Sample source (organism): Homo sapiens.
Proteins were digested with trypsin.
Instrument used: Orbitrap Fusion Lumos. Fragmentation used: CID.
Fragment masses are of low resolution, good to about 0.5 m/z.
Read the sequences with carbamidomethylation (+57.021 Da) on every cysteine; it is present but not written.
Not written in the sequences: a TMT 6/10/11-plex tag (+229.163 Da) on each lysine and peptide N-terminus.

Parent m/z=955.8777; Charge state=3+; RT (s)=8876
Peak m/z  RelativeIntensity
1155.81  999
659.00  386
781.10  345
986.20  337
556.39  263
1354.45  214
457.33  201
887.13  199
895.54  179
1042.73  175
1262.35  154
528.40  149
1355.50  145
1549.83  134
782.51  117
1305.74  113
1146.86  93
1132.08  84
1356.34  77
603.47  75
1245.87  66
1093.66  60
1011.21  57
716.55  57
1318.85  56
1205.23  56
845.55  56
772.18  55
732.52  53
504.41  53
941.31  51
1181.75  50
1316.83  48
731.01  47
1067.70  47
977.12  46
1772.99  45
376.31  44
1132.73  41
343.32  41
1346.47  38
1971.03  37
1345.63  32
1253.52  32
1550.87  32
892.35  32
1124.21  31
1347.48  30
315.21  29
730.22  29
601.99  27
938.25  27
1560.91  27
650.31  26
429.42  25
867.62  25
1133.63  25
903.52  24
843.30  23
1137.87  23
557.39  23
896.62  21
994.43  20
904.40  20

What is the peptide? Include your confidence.
INVPELPTPDEDNKLEVQK, confident, 99%

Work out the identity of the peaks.
315.21 [a1] | 343.32 [b1] | 376.31 [y1] | 429.42 [a2] | 457.33 [b2] | 504.41 [y2] | 528.40 [a3] | 556.39 [b3] | 557.39 [b3 13C] | 601.99 [y6 2+] | 603.47 [y3] | 659.00 [y7 2+] | 716.55 [y8 2+] | 732.52 [y4] | 781.10 [y9 2+] | 782.51 [b5] | 845.55 [y5] | 887.13 [y11 2+] | 895.54 [b6] | 896.62 [b6 13C] | 977.12 [y13-H2O 2+] | 986.20 [y13 2+] | 1011.21 [b14 2+] | 1042.73 [y14 2+] | 1067.70 [b15 2+] | 1093.66 [b8] | 1132.08 [b16 2+] | 1146.86 [y16-H2O 2+] | 1155.81 [y16 2+] | 1181.75 [b17 2+] | 1205.23 [y17 2+] | 1245.87 [b18 2+] | 1262.35 [y18 2+] | 1305.74 [b10] | 1316.83 [y7] | 1549.83 [b12] | 1550.87 [b12 13C] | 1560.91 [y9] | 1772.99 [y11] | 1971.03 [y13]

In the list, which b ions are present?
b1, b2, b3, b5, b6, b8, b10, b12, b14, b15, b16, b17 and b18.